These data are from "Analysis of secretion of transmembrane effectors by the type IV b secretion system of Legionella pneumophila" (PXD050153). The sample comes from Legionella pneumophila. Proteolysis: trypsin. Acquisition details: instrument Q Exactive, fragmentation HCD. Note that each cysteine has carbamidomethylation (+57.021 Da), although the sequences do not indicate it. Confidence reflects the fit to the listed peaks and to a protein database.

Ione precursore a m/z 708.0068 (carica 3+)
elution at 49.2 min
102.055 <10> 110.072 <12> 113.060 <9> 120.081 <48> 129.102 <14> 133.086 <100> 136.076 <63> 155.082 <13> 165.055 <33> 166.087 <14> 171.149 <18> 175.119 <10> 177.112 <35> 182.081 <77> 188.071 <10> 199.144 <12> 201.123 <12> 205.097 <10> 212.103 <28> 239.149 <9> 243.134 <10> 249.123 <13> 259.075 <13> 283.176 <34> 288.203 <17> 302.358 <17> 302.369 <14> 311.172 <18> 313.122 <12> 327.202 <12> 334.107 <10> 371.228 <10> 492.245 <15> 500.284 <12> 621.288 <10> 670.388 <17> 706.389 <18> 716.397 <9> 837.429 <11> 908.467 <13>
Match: LHGLADVMAGEM[Oxidation]IEFPGGVY (prob. 0.90)
Mods: oxidation on M12; Formula: C95H144N22O29S2; Mass error: +3.5 ppm; Cleavages seen: 6 of 19; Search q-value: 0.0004; Protein's organism: Legionella pneumophila; Neutral mass: 2120.999 Da; Termini: one end was not made by the enzyme; Residues whose order the peaks leave open: L1-V7, G10-M12, I13-F15, P16-V19
What each peak is:
182.081: y1
136.076: imm(Y)
120.081: imm(F)
212.103: int(PGG)
311.172: int(PGGV)
706.389: b7
492.245: y5
908.467: b9
110.072: imm(H)
837.429: b8
102.055: imm(E)
334.107: int(GEM[Oxidation])
621.288: b12++